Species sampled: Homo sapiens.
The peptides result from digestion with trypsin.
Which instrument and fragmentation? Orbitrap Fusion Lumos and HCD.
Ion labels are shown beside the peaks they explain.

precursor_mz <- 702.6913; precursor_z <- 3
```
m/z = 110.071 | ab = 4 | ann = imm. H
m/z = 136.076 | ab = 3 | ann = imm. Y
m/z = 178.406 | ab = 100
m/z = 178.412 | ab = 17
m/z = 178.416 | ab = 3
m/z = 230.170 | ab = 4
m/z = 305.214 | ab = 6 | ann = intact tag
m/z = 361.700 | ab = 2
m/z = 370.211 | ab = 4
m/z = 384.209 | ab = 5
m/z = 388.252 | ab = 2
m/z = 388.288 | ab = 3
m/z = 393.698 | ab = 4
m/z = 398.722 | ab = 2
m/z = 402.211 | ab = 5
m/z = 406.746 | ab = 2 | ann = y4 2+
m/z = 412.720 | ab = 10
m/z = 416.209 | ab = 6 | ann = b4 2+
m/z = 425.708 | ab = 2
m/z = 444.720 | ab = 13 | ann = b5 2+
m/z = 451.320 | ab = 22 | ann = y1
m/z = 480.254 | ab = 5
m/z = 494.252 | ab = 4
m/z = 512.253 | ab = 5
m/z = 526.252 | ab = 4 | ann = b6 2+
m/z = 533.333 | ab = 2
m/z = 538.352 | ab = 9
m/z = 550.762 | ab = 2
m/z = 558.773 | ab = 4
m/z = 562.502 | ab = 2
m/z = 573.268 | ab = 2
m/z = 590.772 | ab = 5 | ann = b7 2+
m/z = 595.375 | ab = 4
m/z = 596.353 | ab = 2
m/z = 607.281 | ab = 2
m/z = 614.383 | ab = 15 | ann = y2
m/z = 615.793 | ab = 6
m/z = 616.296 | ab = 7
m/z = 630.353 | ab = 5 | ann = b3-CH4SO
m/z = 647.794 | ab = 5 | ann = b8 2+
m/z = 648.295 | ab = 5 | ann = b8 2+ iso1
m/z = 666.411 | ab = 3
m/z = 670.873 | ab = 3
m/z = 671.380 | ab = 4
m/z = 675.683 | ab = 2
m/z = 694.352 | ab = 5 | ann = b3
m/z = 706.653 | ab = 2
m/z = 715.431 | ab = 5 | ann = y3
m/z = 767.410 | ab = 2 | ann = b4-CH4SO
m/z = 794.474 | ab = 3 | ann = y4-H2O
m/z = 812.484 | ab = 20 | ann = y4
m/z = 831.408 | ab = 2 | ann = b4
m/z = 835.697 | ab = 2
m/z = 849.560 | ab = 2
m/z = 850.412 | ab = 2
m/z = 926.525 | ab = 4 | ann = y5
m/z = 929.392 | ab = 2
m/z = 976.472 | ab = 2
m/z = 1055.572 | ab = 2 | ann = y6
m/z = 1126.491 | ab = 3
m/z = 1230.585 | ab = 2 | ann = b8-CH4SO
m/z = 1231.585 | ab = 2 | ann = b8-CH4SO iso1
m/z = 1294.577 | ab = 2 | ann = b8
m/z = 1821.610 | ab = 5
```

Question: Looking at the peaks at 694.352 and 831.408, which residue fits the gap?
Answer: The observed gap, 137.056, agrees with the residue mass of histidine (H), 137.059.

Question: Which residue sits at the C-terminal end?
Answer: That is lysine (K).

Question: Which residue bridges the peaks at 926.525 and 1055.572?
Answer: Delta = 129.047; match: glutamate (E) (residue mass 129.043).

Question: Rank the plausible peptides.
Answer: [TMTpro]-M[Oxidation]QNHGYENPTYK[TMTpro]
Conf.: firm, 99%

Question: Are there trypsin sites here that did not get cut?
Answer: The peptide contains none.

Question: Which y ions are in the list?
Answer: y1, y2, y3, y4, y5 and y6.

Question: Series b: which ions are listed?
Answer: b3, b4, b5, b6, b7 and b8.